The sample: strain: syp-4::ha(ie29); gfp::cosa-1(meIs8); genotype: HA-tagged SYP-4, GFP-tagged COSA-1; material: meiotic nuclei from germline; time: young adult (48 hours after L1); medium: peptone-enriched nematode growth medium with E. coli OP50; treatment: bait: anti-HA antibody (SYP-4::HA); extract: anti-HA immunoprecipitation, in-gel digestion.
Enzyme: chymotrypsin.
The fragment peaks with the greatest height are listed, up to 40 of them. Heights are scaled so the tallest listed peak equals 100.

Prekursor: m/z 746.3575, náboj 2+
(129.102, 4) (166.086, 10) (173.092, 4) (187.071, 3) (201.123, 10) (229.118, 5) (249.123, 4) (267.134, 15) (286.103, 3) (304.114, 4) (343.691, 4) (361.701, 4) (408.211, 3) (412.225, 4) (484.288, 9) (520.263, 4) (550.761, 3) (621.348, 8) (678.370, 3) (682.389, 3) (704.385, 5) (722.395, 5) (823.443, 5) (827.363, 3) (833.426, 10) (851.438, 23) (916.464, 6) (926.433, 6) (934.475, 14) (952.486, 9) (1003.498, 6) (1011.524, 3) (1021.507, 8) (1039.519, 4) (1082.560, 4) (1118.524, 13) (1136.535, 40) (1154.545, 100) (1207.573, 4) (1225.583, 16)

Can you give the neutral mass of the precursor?
With 1.00728 as the proton mass, (m/z − 1.00728) × 2 = 1490.700 Da.

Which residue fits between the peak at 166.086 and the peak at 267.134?
Here the gap is 101.048, a match for threonine (T) with its residue mass of 101.048.

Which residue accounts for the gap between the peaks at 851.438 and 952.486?
The peaks are 101.048 apart, matching threonine (T) with residue mass 101.048.

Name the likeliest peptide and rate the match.
EVVRHTETSDATF
Match probability: 99%

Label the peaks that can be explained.
166.086: y1 | 173.092: internal-AT | 187.071: internal-DA | 201.123: a2 | 229.118: b2 | 249.123: y2-18 | 267.134: y2 | 286.103: internal-TSD-18 | 304.114: internal-TSD | 361.701: b6^2 | 484.288: b4 | 520.263: b9^2 | 621.348: b5 | 704.385: b6-18 | 722.395: b6 | 823.443: a7 | 833.426: b7-18 | 851.438: b7 | 934.475: b8-18 | 952.486: b8 | 1011.524: a9 | 1021.507: b9-18 | 1039.519: b9 | 1136.535: b10-18 | 1154.545: b10 | 1207.573: b11-18 | 1225.583: b11

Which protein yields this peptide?
Probable 3-hydroxyacyl-CoA dehydrogenase B0272.3 (B0272.3, P41938), residues 177 to 189.

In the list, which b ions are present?
b2, b4, b5, b6, b7, b8, b9, b10 and b11.

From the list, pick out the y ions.
y1 and y2.